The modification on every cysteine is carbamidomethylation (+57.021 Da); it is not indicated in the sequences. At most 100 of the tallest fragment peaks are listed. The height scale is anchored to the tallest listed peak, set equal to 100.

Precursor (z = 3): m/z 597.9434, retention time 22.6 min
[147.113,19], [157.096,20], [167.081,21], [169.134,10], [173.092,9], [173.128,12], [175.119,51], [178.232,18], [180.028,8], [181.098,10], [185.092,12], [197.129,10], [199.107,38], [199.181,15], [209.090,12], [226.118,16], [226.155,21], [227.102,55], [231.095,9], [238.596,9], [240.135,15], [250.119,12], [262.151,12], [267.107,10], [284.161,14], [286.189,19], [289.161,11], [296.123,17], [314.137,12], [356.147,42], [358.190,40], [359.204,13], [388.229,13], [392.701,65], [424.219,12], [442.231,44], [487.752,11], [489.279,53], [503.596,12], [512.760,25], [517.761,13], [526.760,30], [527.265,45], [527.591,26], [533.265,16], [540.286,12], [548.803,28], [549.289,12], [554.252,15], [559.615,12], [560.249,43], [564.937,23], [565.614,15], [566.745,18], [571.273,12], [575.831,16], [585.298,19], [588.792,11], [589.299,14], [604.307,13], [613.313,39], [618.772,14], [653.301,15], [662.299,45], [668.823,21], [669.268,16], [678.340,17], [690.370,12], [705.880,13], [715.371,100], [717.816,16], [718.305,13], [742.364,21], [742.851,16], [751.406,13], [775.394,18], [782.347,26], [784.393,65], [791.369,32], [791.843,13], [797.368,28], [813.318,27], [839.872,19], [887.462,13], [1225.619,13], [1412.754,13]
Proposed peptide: IPEEPTDKS[+79.9663]PETVNR (confident)
Mods: phosphorylation on S9 | Theoretical neutral mass: 1790.8088 Da | Matched intensity: 40% | Cleavages seen: 8 of 14 | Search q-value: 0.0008 | Protein match: Muscular LMNA-interacting protein (Mlip, Q5FW52) | Residues: 53-67 | Organism: Mus musculus | Measured neutral mass: 1790.808 Da | Residues whose order the peaks leave open: P2-E4, P5-D7, K8-S9, P10-E11
Assignments: 175.119: y1, 289.161: y2, 388.229: y3, 489.279: y4, 715.371: y6, 358.190: y6++, 662.299: y11++, 839.872: y14++, 560.249: y14+++, 782.347: b7, 784.393: y7-H3PO4, 392.701: y7-H3PO4++, 1225.619: y11-H3PO4, 613.313: y11-H3PO4++, 717.816: y12-H2O++, 718.305: y12-NH3++, 296.123: PTD-H2O internal, 314.137: PTD internal, 356.147: PEE internal, 442.231: PTDK internal, 669.268: PEEPTD internal

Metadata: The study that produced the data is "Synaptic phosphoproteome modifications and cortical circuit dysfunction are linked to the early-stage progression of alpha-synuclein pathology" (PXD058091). Organism(s): Mus musculus. Sample conditions: strain: C57; material: sensorimotor cortex homogenate; treatment: alpha-synuclein preformed fibrils; time: 3 months post-injection; extract: phosphopeptide enrichment (PolyMAC). Proteins were cut into peptides with trypsin. Run on Orbitrap Fusion Lumos, fragmented with HCD.